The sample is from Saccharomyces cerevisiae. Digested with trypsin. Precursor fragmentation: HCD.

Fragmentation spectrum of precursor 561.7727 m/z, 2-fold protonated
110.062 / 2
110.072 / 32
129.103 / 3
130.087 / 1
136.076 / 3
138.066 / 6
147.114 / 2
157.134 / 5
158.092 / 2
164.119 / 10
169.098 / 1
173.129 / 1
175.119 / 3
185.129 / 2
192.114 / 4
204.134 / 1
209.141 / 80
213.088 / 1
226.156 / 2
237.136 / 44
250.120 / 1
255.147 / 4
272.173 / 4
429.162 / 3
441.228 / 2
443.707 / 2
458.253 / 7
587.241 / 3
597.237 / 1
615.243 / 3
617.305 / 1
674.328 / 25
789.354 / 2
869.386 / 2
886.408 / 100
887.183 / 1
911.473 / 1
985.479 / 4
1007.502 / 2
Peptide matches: {"HVPDSEWPR": 0.99}
Modifications: none | Molecular formula: C50H71N15O15 | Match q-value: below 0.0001 | Observed mass: 1121.531 Da | Order not shown by the fragments: S5-E6
Peak labels: [(175.119, "y1"), (272.173, "y2"), (458.253, "y3"), (674.328, "y5"), (789.354, "y6"), (886.408, "y7"), (443.707, "y7++"), (985.479, "y8"), (237.136, "b2"), (158.092, "y1-NH3"), (255.147, "y2-NH3"), (441.228, "y3-NH3"), (869.386, "y7-NH3"), (209.141, "a2"), (213.088, "PD internal"), (429.162, "PDSE internal"), (615.243, "PDSEW internal"), (110.072, "imm. H")]